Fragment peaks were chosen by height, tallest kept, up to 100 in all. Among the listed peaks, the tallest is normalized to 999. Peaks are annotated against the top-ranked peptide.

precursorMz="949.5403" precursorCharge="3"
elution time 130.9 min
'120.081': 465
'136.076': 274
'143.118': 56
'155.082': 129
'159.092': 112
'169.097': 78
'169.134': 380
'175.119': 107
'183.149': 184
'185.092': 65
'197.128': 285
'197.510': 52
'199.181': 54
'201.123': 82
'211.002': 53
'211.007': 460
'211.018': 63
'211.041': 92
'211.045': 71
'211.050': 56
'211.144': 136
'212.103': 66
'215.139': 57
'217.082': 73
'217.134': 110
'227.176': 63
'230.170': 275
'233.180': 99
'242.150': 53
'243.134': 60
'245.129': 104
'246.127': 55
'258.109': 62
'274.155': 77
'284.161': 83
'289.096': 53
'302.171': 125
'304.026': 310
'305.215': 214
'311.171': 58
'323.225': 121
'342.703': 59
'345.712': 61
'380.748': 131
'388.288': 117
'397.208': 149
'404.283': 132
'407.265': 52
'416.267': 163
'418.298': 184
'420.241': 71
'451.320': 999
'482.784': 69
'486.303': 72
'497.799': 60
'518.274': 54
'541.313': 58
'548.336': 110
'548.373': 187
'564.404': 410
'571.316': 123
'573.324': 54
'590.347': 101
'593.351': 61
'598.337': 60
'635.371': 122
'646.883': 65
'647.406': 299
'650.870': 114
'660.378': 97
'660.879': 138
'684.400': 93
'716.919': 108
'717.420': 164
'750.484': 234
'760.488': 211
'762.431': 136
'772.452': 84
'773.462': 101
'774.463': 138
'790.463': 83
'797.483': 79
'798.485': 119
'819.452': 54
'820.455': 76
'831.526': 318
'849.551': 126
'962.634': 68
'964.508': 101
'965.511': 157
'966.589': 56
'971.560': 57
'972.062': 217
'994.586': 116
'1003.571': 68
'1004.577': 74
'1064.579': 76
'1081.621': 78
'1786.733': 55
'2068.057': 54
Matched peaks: 451.320 -> y1; 564.404 -> y2; 831.526 -> b6; 647.406 -> b4; 136.076 -> imm Y; 750.484 -> y3; 305.215 -> cleaved tag; 760.488 -> b5; 849.551 -> y4; 994.586 -> b7; 159.092 -> imm W; 548.336 -> b3; 1081.621 -> b8; 962.634 -> y5; 966.589 -> a7
Proposed peptide: [+304.2071]-GSVVLAYSGGLDTSC[+57.0215]ILVWLK[+304.2071] (prob. 0.99)
Theoretical neutral mass: 2845.5909 Da | Mass error: +2.9 ppm | Cleavages seen: 11 of 20 | Protein: Argininosuccinate synthase (Ass1, P09034) | Observed mass: 2845.599 Da

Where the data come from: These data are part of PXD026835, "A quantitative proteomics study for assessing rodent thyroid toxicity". Sample: Rattus norvegicus. Tissue lysed in RIPA buffer with inhibitors; SP3 digestion with trypsin; TMTpro 16-plex labelling; two fractions; nano-LC (UltiMate 3000, NanoMate ESI) on Q Exactive HF, top-15 data-dependent acquisition. Sample conditions: strain: Wistar (RjHan:WI), male; material: liver; fraction: 1. The enzyme used for digestion was trypsin. Setup: Q Exactive HF, HCD.